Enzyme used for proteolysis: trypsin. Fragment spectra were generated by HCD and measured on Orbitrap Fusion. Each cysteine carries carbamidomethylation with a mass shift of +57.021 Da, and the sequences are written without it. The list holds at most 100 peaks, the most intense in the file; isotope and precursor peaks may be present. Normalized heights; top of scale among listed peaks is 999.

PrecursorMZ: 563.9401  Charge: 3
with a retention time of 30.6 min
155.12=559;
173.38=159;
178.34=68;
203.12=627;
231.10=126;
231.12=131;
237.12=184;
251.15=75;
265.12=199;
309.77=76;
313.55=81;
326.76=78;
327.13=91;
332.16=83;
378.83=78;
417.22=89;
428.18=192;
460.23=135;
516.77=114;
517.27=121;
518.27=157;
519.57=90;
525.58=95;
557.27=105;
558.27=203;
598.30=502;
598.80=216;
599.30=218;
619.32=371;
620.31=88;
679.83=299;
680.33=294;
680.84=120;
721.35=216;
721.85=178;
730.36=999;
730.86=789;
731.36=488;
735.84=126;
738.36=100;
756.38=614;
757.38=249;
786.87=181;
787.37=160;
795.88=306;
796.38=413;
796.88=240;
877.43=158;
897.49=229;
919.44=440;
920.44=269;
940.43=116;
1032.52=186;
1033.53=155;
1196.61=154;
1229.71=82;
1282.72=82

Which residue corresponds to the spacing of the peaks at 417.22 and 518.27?
The observed gap, 101.05, agrees with the residue mass of threonine (T), 101.05.

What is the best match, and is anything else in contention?
VMTYYLYHTTNAGR (prob. 0.99)

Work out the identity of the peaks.
730.36 = y12++; 730.86 = y12++ isotope; 203.12 = a2; 756.38 = y7; 598.30 = y10++; 731.36 = y12++ 2nd isotope; 919.44 = y8; 796.38 = y13++ isotope; 619.32 = y6; 795.88 = y13++; 679.83 = y11++; 680.33 = y11++ isotope; 757.38 = y7 isotope; 796.88 = y13++ 2nd isotope; 599.30 = y10++ 2nd isotope; 721.35 = y12-H2O++; 598.80 = y10++ isotope; 558.27 = precursor-NH3+++; 265.12 = int(TY); 428.18 = int(TYY); 237.12 = int(TY-CO); 786.87 = y13-H2O++; 721.85 = y12-H2O++ isotope; 787.37 = y13-H2O++ isotope; 518.27 = y5; 460.23 = y8++; 231.12 = b2; 517.27 = y9++ isotope; 516.77 = y9++; 738.36 = y7-H2O; 327.13 = int(YY); 417.22 = y4; 332.16 = b3

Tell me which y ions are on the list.
y4, y5, y6, y7, y8, y9, y10, y11, y12 and y13.

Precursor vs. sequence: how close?
The m/z calculates to 563.9400, so the error is +0.2 ppm.